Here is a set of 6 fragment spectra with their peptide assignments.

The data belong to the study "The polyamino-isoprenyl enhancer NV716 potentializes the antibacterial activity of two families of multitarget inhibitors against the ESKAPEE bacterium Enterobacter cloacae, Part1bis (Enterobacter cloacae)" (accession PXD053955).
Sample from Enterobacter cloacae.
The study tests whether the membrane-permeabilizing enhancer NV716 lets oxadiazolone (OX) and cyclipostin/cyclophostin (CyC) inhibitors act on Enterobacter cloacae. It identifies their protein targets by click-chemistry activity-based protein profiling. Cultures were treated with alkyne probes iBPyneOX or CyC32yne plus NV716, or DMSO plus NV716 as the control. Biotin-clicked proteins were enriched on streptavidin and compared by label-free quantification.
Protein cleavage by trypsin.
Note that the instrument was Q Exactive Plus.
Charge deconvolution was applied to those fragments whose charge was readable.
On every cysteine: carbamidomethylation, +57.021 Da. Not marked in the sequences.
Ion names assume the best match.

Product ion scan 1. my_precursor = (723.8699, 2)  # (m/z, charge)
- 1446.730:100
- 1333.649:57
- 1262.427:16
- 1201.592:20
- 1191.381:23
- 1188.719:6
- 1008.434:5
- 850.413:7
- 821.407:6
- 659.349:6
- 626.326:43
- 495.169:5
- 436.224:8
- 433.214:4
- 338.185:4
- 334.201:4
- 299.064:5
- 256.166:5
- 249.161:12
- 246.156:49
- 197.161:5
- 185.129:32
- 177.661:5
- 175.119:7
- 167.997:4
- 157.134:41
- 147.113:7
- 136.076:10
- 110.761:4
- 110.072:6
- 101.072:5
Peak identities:
y1 +R: 175.119
y2 +A: 246.156
y6: 626.326
y8 +SH: 850.413
y13: 1333.649
b8: 821.407
b12: 1201.592
precursor: 1446.730
int ISH: 338.185
imm(H): 110.072
Match: LPGSEISHPAPDAR [90%]
Intensity explained: 58%

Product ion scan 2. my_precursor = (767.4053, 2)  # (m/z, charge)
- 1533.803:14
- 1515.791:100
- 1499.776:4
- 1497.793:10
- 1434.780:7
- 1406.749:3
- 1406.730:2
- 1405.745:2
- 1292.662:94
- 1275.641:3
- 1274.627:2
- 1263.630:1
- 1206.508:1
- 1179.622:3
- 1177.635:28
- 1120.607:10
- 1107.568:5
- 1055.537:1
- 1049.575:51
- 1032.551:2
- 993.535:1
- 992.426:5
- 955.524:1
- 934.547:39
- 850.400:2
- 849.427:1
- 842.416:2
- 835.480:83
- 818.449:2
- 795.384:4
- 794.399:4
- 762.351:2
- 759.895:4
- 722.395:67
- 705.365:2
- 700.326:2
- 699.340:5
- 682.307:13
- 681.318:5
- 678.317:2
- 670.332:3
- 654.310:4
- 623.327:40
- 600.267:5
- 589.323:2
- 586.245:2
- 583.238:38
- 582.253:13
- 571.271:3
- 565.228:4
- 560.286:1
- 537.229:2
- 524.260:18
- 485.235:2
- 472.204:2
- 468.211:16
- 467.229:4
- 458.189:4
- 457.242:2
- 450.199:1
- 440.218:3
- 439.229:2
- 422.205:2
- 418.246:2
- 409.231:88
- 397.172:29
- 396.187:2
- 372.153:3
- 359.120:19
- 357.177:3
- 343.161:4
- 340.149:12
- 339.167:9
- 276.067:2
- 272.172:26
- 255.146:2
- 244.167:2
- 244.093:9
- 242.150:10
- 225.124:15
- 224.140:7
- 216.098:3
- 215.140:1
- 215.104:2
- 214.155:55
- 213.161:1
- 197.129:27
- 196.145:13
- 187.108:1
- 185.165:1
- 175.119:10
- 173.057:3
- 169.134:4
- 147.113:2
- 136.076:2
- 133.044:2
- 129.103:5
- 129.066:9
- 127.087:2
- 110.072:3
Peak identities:
y1 +R: 175.119
y2 +P: 272.172
y3 +H: 409.231
y4 +D: 524.260
y5 +V: 623.327
y6 +V: 722.395
y7 +I: 835.480
y7^2+: 418.246
y8 +V: 934.547
y9 +D: 1049.575
y10 +A: 1120.607
y11 +G: 1177.635
y11^2+: 589.323
y12 +D: 1292.662
y13 +I: 1405.745
b2 +QI: 242.150
b3 +D: 357.177
b5 +GA: 485.235
b6 +D: 600.267
y2-17: 255.146
y6-17: 705.365
y7-17: 818.449
y9-17: 1032.551
y12-17: 1275.641
b2-18: 224.140
b2-17: 225.124
b3-18: 339.167
b3-17: 340.149
b4-18: 396.187
b4-17: 397.172
b5-18: 467.229
b5-17: 468.211
b6-18: 582.253
b6-17: 583.238
b7-18: 681.318
b7-17: 682.307
b8-18: 794.399
b8-17: 795.384
b10-17: 993.535
b11-18: 1107.568
a2: 214.155
a5: 457.242
precursor: 1533.803
int GA: 129.066
int DG: 173.057
int VI-28: 185.165
int DV-28: 187.108
int VI: 213.161
int DV: 215.104
int DGA: 244.093
int GADV: 343.161
int DGAD: 359.120
imm(H): 110.072
y13 isotope: 1406.749
Match: QIDGADVIVVDHPR [99%]
Intensity explained: 77%

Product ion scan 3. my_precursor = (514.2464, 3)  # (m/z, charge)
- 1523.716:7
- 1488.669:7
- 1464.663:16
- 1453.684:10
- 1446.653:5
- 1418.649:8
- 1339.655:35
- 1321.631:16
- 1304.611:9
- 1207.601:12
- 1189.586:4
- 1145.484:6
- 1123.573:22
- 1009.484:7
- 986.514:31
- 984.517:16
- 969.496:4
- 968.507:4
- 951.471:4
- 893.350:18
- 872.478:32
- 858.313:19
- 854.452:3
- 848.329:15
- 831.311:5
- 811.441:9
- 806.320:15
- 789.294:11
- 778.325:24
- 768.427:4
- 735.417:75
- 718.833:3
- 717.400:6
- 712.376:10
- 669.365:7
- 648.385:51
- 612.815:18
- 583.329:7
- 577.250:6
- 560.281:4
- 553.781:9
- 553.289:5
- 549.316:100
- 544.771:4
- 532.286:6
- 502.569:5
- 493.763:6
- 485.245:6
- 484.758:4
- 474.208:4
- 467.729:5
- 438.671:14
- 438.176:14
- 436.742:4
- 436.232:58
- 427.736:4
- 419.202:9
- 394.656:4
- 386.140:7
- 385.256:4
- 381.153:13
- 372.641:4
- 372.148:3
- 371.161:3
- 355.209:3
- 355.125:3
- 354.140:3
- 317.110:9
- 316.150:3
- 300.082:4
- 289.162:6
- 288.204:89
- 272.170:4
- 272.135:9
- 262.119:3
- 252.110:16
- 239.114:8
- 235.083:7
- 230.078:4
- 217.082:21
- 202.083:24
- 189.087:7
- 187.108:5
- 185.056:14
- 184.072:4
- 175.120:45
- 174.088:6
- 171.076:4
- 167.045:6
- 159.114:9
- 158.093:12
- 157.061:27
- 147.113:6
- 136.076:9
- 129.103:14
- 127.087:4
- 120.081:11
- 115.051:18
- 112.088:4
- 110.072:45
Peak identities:
y1 +R: 175.120
y2 +N: 289.162
y3 +F: 436.232
y4 +I: 549.316
y5 +V: 648.385
y6 +S: 735.417
y7 +H: 872.478
y7^2+: 436.742
y8 +N: 986.514
y8^2+: 493.763
y9 +H: 1123.573
y10^2+ +T: 612.815
y11 +D: 1339.655
b2 +SN: 202.083
b3 +D: 317.110
b7: 806.320
b8 +S: 893.350
y1-17: 158.093
y2-17: 272.135
y3-17: 419.202
y4-17: 532.286
y6-18: 717.400
y7-18^2+: 427.736
y8-18: 968.507
y8-17: 969.496
y8-18^2+: 484.758
y8-17^2+: 485.245
y9-18^2+: 553.289
y9-17^2+: 553.781
y10-17: 1207.601
y12-17^2+: 718.833
b2-18: 184.072
b2-17: 185.056
b3-17: 300.082
b7-17: 789.294
b7-18^2+: 394.656
b8-18^2+: 438.176
b8-17^2+: 438.671
a2: 174.088
a7: 778.325
int SV-28: 159.114
int SV: 187.108
int DT-28: 189.087
int DT: 217.082
int ND: 230.078
int TH: 239.114
int HN: 252.110
int FN: 262.119
int DTH: 354.140
imm(H): 110.072
imm(R-17): 112.088
imm(F): 120.081
Match: SNDTHNHSVIFNR [99%]
Intensity explained: 66%

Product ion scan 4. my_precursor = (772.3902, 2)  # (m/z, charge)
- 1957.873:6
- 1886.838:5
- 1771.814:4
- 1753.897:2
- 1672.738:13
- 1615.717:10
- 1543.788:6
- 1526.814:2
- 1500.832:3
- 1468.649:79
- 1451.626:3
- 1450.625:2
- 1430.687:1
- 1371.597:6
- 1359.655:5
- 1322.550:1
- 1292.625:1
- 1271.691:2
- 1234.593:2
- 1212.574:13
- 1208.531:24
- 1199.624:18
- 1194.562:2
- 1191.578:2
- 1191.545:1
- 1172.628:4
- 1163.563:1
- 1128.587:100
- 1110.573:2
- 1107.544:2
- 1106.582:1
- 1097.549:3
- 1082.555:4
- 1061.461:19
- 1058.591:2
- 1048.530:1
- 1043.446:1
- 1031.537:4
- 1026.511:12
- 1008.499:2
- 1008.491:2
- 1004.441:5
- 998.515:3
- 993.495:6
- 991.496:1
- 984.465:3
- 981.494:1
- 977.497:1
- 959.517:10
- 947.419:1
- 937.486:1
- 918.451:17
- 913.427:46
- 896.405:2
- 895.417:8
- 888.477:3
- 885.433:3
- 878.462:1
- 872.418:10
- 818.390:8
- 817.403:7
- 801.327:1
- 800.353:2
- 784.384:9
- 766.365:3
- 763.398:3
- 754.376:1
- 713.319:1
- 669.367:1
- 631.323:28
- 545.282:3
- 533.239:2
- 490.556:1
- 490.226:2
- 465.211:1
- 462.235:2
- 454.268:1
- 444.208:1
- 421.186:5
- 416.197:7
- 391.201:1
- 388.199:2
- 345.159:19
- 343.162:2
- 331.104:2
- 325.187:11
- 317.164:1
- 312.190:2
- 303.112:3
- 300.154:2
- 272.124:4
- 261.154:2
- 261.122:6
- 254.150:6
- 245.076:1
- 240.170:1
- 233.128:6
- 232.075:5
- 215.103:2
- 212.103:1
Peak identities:
y4: 421.186
y6 +PI: 631.323
y7 +W: 817.403
y8 +T: 918.451
y9 +I: 1031.537
y10 +P: 1128.587
y11 +A: 1199.624
y12 +C: 1359.655
y13 +A: 1430.687
b3 +IAC: 345.159
b4 +A: 416.197
y10-18: 1110.573
a3: 317.164
a4: 388.199
int ACA: 303.112
int PIT: 312.190
Match: IACAPITWPIGCGK [99%]
Intensity explained: 33%

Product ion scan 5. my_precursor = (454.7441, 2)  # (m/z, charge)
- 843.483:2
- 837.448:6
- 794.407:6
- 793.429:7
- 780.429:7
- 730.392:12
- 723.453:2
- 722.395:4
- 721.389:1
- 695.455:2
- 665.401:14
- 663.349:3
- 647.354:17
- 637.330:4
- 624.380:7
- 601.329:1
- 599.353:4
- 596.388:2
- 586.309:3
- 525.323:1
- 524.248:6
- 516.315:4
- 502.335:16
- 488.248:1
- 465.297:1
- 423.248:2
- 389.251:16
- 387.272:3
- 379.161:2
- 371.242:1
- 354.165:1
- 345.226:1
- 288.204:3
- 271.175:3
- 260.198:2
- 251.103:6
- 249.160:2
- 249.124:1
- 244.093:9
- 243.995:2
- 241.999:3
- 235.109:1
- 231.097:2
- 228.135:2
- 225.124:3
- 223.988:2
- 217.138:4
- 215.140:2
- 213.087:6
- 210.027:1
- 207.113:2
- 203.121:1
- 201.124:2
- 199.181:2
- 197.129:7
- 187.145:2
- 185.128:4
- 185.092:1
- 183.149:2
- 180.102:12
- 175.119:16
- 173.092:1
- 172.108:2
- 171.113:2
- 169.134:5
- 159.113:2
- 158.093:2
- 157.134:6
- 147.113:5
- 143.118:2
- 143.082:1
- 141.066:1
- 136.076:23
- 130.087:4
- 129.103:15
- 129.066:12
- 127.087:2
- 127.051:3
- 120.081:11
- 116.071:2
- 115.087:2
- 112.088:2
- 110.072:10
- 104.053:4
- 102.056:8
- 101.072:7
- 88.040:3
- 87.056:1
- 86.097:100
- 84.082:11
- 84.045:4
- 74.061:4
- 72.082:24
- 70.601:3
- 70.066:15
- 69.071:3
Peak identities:
y1 +R: 175.119
y2 +I: 288.204
y3 +T: 389.251
y4 +L: 502.335
y5 +Y: 665.401
y6 +D: 780.429
y7 +G: 837.448
b2 +AG: 129.066
b3 +D: 244.093
y1-17: 158.093
y2-17: 271.175
y3-18: 371.242
a2: 101.072
int LT-28: 187.145
int LT-18: 197.129
int LT: 215.140
imm(T): 74.061
imm(L/I): 86.097
imm(D): 88.040
imm(R-17): 112.088
imm(Y): 136.076
Match: AGDYLTIR [99%]
Intensity explained: 45%

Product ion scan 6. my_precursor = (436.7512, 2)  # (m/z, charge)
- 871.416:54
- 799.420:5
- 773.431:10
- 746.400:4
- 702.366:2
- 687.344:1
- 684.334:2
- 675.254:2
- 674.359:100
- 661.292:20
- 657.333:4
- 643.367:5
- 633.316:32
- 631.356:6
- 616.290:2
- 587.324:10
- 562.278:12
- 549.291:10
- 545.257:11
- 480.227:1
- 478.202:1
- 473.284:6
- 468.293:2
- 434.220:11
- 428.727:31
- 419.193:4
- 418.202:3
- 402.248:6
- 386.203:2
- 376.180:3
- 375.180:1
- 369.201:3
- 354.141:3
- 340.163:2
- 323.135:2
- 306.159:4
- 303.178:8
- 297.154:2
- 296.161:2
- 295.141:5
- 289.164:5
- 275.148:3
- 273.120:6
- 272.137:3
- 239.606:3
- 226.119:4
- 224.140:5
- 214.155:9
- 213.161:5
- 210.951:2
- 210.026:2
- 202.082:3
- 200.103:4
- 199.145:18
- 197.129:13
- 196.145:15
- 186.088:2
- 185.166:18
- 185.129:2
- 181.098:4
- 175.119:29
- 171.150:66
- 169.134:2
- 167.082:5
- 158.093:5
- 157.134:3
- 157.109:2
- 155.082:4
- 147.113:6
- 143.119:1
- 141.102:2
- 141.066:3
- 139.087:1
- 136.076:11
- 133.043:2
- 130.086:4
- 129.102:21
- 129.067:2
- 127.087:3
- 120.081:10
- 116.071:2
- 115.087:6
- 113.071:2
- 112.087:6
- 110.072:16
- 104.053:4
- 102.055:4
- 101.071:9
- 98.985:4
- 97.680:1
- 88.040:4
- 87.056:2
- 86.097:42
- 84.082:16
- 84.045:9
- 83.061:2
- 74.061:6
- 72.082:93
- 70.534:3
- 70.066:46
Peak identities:
y1 +R: 175.119
y2 +N: 289.164
y3 +I: 402.248
y4 +A: 473.284
y5 +N: 587.324
y6 +S: 674.359
y7 +V: 773.431
b2 +VV: 199.145
y1-18: 157.109
y1-17: 158.093
y2-17: 272.137
y6-17: 657.333
a2: 171.150
int AI-28: 157.134
int AI: 185.129
int NA: 186.088
int SN: 202.082
int SNA: 273.120
int SNAI: 386.203
imm(V): 72.082
imm(L/I): 86.097
imm(N): 87.056
imm(R-17): 112.087
Match: VVSNAINR [99%]
Intensity explained: 43%